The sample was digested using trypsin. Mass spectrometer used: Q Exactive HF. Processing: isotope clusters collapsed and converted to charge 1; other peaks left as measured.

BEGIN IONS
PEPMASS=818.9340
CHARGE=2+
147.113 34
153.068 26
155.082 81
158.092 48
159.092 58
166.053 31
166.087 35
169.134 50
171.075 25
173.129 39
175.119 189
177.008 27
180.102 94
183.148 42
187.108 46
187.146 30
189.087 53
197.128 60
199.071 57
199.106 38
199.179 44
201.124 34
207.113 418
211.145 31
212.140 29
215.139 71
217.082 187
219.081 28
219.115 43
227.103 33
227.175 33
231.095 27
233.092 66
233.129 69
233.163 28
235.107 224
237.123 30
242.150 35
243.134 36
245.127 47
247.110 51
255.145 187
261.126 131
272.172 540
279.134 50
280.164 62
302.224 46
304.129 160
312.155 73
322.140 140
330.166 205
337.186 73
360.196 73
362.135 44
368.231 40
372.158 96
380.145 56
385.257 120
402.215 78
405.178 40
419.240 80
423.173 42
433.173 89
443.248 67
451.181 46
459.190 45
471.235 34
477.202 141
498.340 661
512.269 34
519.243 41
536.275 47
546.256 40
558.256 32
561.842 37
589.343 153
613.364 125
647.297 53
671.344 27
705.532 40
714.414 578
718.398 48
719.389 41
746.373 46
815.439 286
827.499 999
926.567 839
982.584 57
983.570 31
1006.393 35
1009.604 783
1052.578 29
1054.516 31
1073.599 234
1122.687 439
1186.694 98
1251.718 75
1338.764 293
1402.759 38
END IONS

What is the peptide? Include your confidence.
1) AYSELM(+15.99)VLTDLLPR [almost certain]

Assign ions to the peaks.
827.499 [y7] | 926.567 [y8] | 1009.604 [y9-CH4SO] | 498.340 [y4] | 714.414 [y6] | 272.172 [y2] | 1122.687 [y10-CH4SO] | 207.113 [a2] | 1338.764 [y12-CH4SO] | 1073.599 [y9] | 235.107 [b2] | 330.166 [internal SEL] | 175.119 [y1] | 217.082 [internal SE] | 255.145 [y2-NH3] | 304.129 [b3-H2O] | 477.202 [internal SELM(+15.99)] | 322.140 [b3] | 261.126 [internal LM(+15.99)] | 613.364 [y5] | 385.257 [y3] | 1186.694 [y10] | 433.173 [b4-H2O] | 312.155 [internal SEL-H2O] | 360.196 [internal LM(+15.99)V] | 215.139 [internal LT] | 443.248 [internal LTDL] | 197.128 [internal LT-H2O] | 199.071 [internal SE-H2O] | 380.145 [internal YSE] | 189.087 [internal SE-CO] | 247.110 [internal M(+15.99)V] | 158.092 [y1-NH3] | 746.373 [b7-CH4SO] | 451.181 [b4] | 362.135 [internal YSE-H2O] | 199.179 [internal LL-CO] | 219.115 [internal M(+15.99)V-CO] | 183.148 [internal LP-CO] | 546.256 [b5-H2O] | 368.231 [y3-NH3] | 1402.759 [y12] | 243.134 [internal EL] | 227.175 [internal LL] | 211.145 [internal LP] | 187.146 [internal LT-CO]

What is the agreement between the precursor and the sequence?
From the calculated m/z, 818.9344, an error of -0.5 ppm follows.